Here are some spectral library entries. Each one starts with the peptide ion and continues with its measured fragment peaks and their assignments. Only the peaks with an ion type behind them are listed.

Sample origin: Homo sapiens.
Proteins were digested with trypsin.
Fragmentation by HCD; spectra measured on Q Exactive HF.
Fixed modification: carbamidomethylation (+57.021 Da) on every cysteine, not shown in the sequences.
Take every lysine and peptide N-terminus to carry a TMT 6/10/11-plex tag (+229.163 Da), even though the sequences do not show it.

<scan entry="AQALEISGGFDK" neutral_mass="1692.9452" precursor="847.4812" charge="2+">
<peaks>
  <p mz="120.081" intensity="61" ann="imm F"/>
  <p mz="230.170" intensity="1000" ann="tag ion"/>
  <p mz="273.212" intensity="117" ann="a1"/>
  <p mz="301.207" intensity="189" ann="b1"/>
  <p mz="376.276" intensity="418" ann="y1"/>
  <p mz="401.271" intensity="80" ann="a2"/>
  <p mz="429.266" intensity="332" ann="b2"/>
  <p mz="472.309" intensity="136" ann="a3"/>
  <p mz="491.303" intensity="69" ann="y2"/>
  <p mz="500.303" intensity="248" ann="b3"/>
  <p mz="613.387" intensity="189" ann="b4"/>
  <p mz="714.436" intensity="87" ann="a5"/>
  <p mz="742.430" intensity="316" ann="b5"/>
  <p mz="752.415" intensity="82" ann="y5"/>
  <p mz="839.445" intensity="144" ann="y6"/>
  <p mz="855.513" intensity="80" ann="b6"/>
  <p mz="942.545" intensity="45" ann="b7"/>
  <p mz="952.531" intensity="81" ann="y7"/>
</peaks>
</scan>
Match confidence: confident, 99%